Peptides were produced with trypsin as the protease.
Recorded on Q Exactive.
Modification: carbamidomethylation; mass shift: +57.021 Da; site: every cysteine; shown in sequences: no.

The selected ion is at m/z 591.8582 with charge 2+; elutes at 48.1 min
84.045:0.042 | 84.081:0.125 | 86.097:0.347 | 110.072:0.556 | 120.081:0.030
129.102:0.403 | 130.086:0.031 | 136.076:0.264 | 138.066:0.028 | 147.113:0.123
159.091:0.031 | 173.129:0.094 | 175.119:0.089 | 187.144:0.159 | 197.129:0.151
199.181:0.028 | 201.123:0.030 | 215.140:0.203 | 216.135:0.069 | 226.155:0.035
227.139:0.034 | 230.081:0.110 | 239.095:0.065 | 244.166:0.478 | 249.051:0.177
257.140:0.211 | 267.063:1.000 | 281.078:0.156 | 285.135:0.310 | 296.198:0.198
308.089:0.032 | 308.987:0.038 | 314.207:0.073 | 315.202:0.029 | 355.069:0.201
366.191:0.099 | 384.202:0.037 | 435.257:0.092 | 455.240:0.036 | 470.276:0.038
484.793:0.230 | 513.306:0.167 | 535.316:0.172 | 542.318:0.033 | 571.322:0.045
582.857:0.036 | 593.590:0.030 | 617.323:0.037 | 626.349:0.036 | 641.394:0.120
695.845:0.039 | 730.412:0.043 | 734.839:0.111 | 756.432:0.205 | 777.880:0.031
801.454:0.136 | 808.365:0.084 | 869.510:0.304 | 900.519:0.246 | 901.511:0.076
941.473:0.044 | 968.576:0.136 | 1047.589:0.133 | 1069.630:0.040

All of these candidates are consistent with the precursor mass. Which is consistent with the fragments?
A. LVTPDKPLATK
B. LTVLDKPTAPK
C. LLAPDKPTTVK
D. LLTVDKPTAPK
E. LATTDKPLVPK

Candidate B. Match counts for b and y ions: 6 for A, 16 for B, 3 for C, 10 for D and 5 for E.

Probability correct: 99%
Peak assignments: 147.113 = y1; 244.166 = y2; 315.202 = y3; 513.306 = y5; 641.394 = y6; 756.432 = y7; 869.510 = y8; 435.257 = y8(2+); 968.576 = y9; 484.793 = y9(2+); 1069.630 = y10; 535.316 = y10(2+); 215.140 = b2; 314.207 = b3; 542.318 = b5; 470.276 = b9(2+); 129.102 = y1-18; 130.086 = y1-17; 226.155 = y2-18; 227.139 = y2-17; 197.129 = b2-18; 296.198 = b3-18; 187.144 = a2; 582.857 = parent-18(2+); 84.081 = imm K-17; 86.097 = imm L/I